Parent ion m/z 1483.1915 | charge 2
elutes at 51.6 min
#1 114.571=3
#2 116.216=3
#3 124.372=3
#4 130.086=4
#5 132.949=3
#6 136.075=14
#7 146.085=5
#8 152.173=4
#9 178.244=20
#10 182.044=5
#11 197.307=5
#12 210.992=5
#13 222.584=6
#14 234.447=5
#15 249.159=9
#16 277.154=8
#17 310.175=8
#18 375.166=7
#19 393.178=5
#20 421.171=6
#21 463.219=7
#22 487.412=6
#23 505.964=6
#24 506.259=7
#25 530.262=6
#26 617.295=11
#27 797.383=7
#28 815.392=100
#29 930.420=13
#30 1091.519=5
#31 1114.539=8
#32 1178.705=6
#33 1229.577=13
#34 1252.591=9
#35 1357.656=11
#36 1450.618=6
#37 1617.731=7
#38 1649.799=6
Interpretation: YIADAYSGFTYDQLKDALDPTSGYYK [0.90]
Mods: none
Precursor mass error: -0.7 ppm
Cleavages seen: 11 of 25
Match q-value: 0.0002
Observed mass: 2964.368 Da
Residues the ladder does not order: Y1-I2, A3-D4, A5-S7, G8-L14, A17-L18, P20-T21, G23-Y24, Y25-K26
Fragment annotation:
  310.175 y2
  530.262 y4
  617.295 y5
  815.392 y7
  930.420 y8
  1114.539 y10
  1229.577 y11
  1357.656 y12
  1091.519 y19^2
  277.154 b2
  463.219 b4
  130.086 y1-NH3
  797.383 y7-H2O
  249.159 a2
  393.178 int. SGFT
  421.171 int. ADAY
  136.075 immonium Y

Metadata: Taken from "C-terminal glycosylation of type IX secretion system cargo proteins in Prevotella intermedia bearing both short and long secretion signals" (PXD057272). The specimen is from Prevotella intermedia ATCC 25611 = DSM 20706. The sample: strain: ATCC 25611; medium: brain-heart infusion and tryptic soy broth with hemin, vitamin K and cysteine; time: 24 h growth. Protease used: trypsin. Note that the data were acquired on Orbitrap Fusion Lumos with HCD fragmentation.